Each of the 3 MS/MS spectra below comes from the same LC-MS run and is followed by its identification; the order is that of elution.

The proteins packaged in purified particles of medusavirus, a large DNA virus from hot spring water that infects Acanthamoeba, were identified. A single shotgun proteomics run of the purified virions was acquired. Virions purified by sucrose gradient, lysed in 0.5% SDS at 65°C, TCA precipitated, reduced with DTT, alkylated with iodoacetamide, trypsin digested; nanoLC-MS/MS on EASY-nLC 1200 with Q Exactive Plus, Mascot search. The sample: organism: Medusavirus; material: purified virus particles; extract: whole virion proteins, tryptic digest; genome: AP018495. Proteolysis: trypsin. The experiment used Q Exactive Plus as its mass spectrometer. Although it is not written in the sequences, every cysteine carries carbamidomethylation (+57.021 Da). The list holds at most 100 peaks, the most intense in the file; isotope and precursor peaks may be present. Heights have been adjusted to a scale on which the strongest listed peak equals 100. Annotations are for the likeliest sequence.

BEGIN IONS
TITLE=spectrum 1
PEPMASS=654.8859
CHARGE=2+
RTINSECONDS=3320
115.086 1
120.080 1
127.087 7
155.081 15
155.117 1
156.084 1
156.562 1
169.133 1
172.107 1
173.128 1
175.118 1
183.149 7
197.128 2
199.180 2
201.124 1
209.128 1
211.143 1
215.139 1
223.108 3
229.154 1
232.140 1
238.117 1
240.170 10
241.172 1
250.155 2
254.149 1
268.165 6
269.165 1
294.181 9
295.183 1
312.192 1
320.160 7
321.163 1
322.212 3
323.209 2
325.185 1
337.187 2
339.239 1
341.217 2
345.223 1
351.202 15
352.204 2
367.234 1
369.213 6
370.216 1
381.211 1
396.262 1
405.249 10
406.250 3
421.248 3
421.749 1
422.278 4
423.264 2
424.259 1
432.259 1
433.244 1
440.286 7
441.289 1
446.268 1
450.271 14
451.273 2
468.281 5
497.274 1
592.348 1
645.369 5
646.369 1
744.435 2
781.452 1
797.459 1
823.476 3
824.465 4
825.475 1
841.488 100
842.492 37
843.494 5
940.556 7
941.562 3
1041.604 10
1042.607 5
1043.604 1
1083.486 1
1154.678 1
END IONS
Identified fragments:
mz,ion
841.49,y9+
842.49,y9+ iso1
155.08,b2+
351.20,b4-H2O+
450.27,b5-H2O+
1041.60,y11+
240.17,a3+
294.18,int PIT-H2O
940.56,y10+
440.29,a5+
183.15,int PI-CO
127.09,a2+
268.17,b3+
369.21,b4+
1042.61,y11+ iso1
843.49,y9+ iso2
468.28,b5+
645.37,y7+
824.47,y9-NH3+
941.56,y10+ iso1
421.25,y9++
823.48,y9-H2O+
352.20,b4-H2O+ iso1
451.27,b5-H2O+ iso1
250.16,b3-H2O+
197.13,int VP
341.22,a4+
744.44,y8+
646.37,y7+ iso1
254.15,int PVG
441.29,a5+ iso1
1043.60,y11+ iso2
325.19,int PVGA
312.19,int PIT
175.12,y1+
211.14,int PI
241.17,a3+ iso1
1154.68,y12+
169.13,int VP-CO
156.08,b2+ iso1
825.48,y9-NH3+ iso1
421.75,y9++ iso1
295.18,int PIT-H2O iso1
215.14,int IT
446.27,y4+
232.14,y2+
345.22,y3+
173.13,int TV-CO
370.22,b4+ iso1
201.12,int TV
497.27,int PVGAAT
Top hit: GPITVPVGAATLGR
How sure: 0.90

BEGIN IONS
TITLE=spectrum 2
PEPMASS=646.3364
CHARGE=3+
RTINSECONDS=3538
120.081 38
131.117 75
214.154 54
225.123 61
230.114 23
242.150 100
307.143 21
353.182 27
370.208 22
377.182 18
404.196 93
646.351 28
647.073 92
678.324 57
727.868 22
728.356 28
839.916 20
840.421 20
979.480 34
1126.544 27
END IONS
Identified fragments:
mz,ion
242.15,b2+
404.20,y3+
225.12,b2-NH3+
678.32,y11++
214.15,a2+
120.08,immonium F
353.18,b3-NH3+
1126.54,y9+
230.11,int TQ
370.21,b3+
307.14,y2+
840.42,y14-NH3++ iso1
839.92,y14-NH3++
377.18,int TQF
Top hit: IQQLVTQFFNGKEPCK
How sure: 0.99

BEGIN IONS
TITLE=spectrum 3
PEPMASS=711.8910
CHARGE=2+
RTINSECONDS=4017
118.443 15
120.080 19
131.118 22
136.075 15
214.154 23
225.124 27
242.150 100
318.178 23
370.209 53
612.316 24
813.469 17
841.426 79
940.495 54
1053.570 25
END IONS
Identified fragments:
mz,ion
242.15,b2+
841.43,y7+
940.50,y8+
370.21,b3+
225.12,b2-NH3+
1053.57,y9+
612.32,y5+
318.18,y3+
214.15,a2+
120.08,immonium F
Top hit: IQQLVTQFFNGK
How sure: 0.99